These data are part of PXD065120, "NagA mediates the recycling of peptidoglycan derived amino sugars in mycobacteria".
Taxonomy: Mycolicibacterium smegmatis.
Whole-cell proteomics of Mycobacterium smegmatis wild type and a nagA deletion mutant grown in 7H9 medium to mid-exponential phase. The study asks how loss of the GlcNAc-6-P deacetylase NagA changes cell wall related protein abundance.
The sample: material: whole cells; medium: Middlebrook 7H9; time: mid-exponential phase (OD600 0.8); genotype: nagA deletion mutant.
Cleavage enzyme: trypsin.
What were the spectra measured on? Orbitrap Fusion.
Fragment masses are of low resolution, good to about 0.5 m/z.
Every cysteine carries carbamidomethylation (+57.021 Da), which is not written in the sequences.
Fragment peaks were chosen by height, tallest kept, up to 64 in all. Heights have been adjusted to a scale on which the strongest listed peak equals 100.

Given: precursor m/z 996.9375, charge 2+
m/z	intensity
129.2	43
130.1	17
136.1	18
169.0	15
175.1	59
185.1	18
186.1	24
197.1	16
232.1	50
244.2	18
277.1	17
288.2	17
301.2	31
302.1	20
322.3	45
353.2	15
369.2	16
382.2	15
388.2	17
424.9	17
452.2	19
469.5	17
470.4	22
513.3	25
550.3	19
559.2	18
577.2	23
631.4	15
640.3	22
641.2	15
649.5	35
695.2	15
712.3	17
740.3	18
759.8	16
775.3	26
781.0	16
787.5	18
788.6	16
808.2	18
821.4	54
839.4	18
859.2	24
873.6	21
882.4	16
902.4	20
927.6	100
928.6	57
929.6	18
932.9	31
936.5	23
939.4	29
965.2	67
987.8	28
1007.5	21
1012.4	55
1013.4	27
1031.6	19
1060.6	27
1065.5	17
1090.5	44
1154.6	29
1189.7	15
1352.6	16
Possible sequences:
  M[+15.9949]EGKDYVM[+15.9949]ADGDVVEFR - secure
Calculated monoisotopic mass: 1991.8605 Da
Intensity explained: 27%
Bond coverage: 11 of 16
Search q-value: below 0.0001
Taxon: Mycolicibacterium smegmatis
Interpreted peaks: 175.1: y1, 322.3: y2, 550.3: y4, 649.5: y5, 821.4: y7, 936.5: y8, 1007.5: y9, 1154.6: y10, 859.2: y15 2+, 277.1: b2, 577.2: b5, 740.3: b6, 839.4: b7, 631.4: y5-H2O, 559.2: b5-H2O, 712.3: a6, 136.1: imm(Y)